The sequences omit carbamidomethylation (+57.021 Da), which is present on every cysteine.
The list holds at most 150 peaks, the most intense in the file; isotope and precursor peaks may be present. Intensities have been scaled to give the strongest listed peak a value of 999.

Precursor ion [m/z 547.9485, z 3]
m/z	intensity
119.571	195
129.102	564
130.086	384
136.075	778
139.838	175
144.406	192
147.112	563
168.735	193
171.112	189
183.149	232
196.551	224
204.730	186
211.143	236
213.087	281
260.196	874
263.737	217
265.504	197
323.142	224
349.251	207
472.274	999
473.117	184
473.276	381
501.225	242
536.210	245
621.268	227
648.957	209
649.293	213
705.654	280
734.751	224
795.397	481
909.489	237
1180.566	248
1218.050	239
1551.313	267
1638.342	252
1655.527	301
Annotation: y1 +K = 147.11 | y2 +L = 260.20 | y4 +PD = 472.27 | y7 +EGH = 795.40 | b2 +LP = 211.14 | y1-H2O = 129.10 | y1-NH3 = 130.09 | a2 = 183.15 | int PD = 213.09 | int PTGYAM = 621.27 | imm. Y = 136.08 | y4 M+1 = 473.28
ID: LPTGYAMIEGHPDLK
Reliability: 90%
PTMs: none | Chemical formula: C74H116N18O22S | Precursor mass error: +0.3 ppm | Backbone bonds with an ion: 5 of 14 | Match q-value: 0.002 | Protein match: D-serine dehydratase (zgc:162816, A0A671YLA9) | Position in protein: 292-306 | Order taken from the database: L1-P2, T3-I8, E9-H11, P12-D13

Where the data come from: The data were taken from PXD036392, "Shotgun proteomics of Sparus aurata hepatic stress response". Organism of origin: Sparus aurata. Experimental condition: material: liver; trial: overcrowding; time: 54 days. Proteins were cut into peptides with trypsin. Measured on Q Exactive.